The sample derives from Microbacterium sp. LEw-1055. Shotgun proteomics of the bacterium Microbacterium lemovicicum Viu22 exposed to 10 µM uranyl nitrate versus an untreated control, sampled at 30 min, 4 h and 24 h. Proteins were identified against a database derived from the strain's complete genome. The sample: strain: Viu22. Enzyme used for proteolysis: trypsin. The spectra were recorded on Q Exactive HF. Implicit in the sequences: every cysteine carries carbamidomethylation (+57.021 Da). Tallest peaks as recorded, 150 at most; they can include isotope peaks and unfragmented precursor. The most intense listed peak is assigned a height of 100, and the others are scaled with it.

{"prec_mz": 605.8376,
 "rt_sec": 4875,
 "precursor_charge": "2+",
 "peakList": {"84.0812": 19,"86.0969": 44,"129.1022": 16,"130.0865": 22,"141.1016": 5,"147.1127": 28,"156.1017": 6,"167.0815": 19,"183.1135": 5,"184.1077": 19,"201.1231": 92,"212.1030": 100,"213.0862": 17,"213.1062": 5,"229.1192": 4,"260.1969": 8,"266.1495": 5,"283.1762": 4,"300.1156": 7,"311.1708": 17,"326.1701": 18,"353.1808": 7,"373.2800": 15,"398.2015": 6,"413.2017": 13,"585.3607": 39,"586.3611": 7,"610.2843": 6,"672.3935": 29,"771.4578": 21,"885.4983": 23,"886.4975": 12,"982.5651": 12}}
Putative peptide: DLPNVSPDLLK
How sure: 99%
Alternative assignments: none close
PTMs: none; Bonds covered: 8 of 10; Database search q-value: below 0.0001; From protein: DNA-directed RNA polymerase subunit beta (rpoB, A0A2T7WJE0); Location: 762-772
Fragment matches: 84.0812 [K-NH3 immonium], 86.0969 [L/I immonium], 129.1022 [y1-H2O], 130.0865 [y1-NH3], 147.1127 [y1], 184.1077 [internal PN-CO], 201.1231 [a2], 212.1030 [internal PN], 213.0862 [internal PD], 213.1062 [internal PN M+1], 229.1192 [b2], 260.1969 [y2], 311.1708 [internal PNV], 326.1701 [b3], 373.2800 [y3], 398.2015 [internal PNVS], 413.2017 [internal SPDL], 585.3607 [y5], 586.3611 [y5 M+1], 610.2843 [internal PNVSPD], 672.3935 [y6], 771.4578 [y7], 885.4983 [y8], 886.4975 [y8 M+1], 982.5651 [y9]